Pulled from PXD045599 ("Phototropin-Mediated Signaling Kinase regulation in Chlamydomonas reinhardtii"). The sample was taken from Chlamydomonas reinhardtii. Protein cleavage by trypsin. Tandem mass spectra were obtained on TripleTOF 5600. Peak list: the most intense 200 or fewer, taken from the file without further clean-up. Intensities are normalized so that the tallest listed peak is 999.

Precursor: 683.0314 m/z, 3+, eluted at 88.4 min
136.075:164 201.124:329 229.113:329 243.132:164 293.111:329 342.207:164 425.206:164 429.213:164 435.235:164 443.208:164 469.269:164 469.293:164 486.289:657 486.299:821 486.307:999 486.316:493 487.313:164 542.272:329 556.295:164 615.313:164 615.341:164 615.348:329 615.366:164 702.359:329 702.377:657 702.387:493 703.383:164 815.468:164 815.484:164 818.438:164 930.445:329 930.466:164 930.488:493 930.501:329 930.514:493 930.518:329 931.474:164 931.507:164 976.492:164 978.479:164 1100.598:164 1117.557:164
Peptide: VEIEALYEGIDLSEPLTR
Confidence: 99%
Runners-up: none close
Modified residues: none
Monoisotopic mass: 2046.0521 Da
Precursor mass error: +9.9 ppm
Intensity explained: 39%
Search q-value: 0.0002
Measured neutral mass: 2046.072 Da
Order taken from the database: V1-I3, E4-A5, L6-Y7, G9-I10, P15-R18
Annotated peaks: 486.307 (y4), 702.377 (y6), 930.488 (y8), 201.124 (a2), 542.272 (b5), 615.348 (y5), 136.075 (Y immonium), 342.207 (b3), 469.269 (y4-NH3), 487.313 (y4 iso1), 615.313 (y11(2+)), 703.383 (y6 iso1), 815.468 (y7), 818.438 (b7), 1100.598 (y10), 1117.557 (b10)